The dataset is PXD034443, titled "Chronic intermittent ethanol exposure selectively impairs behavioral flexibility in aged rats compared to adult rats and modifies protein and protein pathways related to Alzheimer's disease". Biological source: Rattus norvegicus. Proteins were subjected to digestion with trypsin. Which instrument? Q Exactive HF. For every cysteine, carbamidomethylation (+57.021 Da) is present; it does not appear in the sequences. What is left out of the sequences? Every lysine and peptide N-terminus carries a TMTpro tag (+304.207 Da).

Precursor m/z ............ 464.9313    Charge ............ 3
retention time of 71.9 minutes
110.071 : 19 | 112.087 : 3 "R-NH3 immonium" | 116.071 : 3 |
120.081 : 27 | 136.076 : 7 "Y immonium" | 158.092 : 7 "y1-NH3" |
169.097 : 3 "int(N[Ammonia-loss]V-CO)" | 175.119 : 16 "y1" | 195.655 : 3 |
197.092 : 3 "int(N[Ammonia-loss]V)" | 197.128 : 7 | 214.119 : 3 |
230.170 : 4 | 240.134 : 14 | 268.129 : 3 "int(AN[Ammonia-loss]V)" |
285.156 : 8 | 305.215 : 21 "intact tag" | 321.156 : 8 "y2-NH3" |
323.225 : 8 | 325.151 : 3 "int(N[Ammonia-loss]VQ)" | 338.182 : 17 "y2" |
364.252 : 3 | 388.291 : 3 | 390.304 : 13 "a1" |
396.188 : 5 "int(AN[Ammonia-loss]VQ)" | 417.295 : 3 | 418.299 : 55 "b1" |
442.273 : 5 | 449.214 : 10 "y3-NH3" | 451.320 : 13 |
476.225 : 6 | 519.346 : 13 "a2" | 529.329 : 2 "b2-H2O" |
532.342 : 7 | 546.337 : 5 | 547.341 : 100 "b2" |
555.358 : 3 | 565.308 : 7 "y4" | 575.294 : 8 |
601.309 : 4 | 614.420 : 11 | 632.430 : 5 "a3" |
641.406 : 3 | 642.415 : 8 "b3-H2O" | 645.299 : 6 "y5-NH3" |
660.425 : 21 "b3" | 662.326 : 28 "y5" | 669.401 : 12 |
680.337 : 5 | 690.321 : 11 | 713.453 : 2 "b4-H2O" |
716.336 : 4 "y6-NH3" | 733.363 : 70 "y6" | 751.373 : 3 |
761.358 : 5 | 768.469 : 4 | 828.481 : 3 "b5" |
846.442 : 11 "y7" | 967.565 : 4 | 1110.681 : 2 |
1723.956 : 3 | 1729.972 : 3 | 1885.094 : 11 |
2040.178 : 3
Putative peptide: LEIAN[Ammonia-loss]VQYR [moderate, 75%]
Neutral mass: 1391.772 Da